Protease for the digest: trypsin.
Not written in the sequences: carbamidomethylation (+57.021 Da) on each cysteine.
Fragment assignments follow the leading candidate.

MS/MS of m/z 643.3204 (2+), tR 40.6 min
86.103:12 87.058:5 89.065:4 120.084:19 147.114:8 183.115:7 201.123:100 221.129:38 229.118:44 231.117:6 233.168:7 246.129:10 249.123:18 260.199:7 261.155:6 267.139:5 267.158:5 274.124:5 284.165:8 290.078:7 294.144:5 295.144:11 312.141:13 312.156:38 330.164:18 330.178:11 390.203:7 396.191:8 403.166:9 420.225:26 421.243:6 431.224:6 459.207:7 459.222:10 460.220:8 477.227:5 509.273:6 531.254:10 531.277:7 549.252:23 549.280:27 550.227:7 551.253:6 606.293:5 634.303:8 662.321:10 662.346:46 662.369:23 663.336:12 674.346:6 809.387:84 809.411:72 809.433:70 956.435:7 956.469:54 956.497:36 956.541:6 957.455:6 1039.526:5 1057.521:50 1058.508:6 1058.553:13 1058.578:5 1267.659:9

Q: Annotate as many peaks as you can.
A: a2+ = 201.123 | y6+ = 809.433 | y8+ = 1057.521 | y5+ = 662.346 | b2+ = 229.118 | internal TF-CO = 221.129 | b3-H2O+ = 312.156 | y7+ = 956.497 | y4+ = 549.280 | y3+ = 420.225 | imm. F = 120.084 | b3+ = 330.164 | internal TF = 249.123 | internal FF = 295.144 | b4-H2O+ = 459.222 | y4-H2O+ = 531.254 | internal LEC = 403.166 | y1+ = 147.114 | internal TFF = 396.191 | internal FLE = 390.203 | internal EC = 290.078 | y2+ = 260.199 | internal LTFF = 509.273 | b4+ = 477.227 | b5-H2O+ = 606.293 | y8-H2O+ = 1039.526

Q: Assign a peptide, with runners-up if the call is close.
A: DLTFFLECLK
Assignment confidence: confident

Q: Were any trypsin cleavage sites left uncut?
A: No.

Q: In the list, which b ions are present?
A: b2, b3 and b4.

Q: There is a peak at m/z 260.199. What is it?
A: Peak at m/z 260.199, assigned y2+: the last 2 residues (LK), charge 1+.